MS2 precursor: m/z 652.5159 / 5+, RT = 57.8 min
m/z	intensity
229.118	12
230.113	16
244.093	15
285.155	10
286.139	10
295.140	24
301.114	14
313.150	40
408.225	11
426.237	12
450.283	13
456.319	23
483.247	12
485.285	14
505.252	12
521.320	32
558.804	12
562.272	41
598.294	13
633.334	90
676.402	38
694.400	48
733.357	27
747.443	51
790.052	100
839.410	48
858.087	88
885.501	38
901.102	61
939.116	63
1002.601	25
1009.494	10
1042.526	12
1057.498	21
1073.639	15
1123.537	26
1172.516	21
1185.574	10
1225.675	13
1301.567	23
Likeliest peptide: GATTIDGAGFGIDRPAELSKEDDEYEAFRK (90%)
Modified residues: none | Molecular formula: C141H216N38O51 | Monoisotopic mass: 3257.5477 Da | Error: -1.4 ppm | Intensity explained: 52% | Bond coverage: 10 of 29 | Order not shown by the fragments: G1-T3, T4-I5, D6-A8, G9-F10, G11-I12, D13-K20, D23-E26, F28-K30
Explained peaks: 229.118 internal ID; 230.113 b(3); 244.093 internal DGA; 286.139 internal IDG; 301.114 internal DGAG; 313.150 b(4)-H2O; 426.237 b(5)-H2O; 450.283 y(3); 521.320 y(4); 598.294 b(7)-H2O; 633.334 y(5)-NH3; 733.357 y(18)(3+); 790.052 y(20)(3+); 858.087 y(22)(3+); 939.116 y(25)(3+); 1057.498 y(8); 1172.516 y(9); 1301.567 y(10)

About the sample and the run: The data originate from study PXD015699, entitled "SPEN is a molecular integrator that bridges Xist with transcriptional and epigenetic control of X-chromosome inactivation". Organism of origin: Mus musculus. Sample conditions: material: nuclear extract; extract: GFP-trap immunoprecipitate. The proteins had been digested by trypsin. The mass spectrometer used was Q Exactive HF-X, with HCD as the fragmentation method.